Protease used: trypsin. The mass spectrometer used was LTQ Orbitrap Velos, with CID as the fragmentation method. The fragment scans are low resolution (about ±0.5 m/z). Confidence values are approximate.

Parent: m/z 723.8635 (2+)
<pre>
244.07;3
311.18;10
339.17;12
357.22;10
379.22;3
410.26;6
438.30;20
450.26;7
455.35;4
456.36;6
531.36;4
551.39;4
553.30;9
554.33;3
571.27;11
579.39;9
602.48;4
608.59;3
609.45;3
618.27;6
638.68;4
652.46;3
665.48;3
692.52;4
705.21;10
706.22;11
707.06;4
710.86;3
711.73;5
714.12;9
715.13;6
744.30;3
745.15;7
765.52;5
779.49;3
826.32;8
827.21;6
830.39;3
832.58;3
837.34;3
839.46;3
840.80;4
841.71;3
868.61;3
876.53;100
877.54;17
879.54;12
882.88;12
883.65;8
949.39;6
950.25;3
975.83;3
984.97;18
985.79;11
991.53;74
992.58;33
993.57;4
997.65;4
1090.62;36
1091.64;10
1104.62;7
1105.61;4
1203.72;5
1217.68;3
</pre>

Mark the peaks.
379.22 -> y3+ +FGR, 450.26 -> y4+ +A, 579.39 -> y5+ +E, 692.52 -> y6+ +L, 779.49 -> y7+ +S, 876.53 -> y8+ +P, 991.53 -> y9+ +D, 1090.62 -> y10+ +V, 1203.72 -> y11+ +I, 602.48 -> y11++, 244.07 -> b2+ +EN, 357.22 -> b3+ +I, 456.36 -> b4+ +V, 571.27 -> b5+ +D, 868.61 -> b8+ +PSL, 997.65 -> b9+ +E, 339.17 -> b3-H2O+, 438.30 -> b4-H2O+, 553.30 -> b5-H2O+, 877.54 -> y8+ isotope, 992.58 -> y9+ isotope, 1091.64 -> y10+ isotope

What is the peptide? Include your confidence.
ENIVDPSLEAFGR
P(correct): 0.99
Alternatives: none found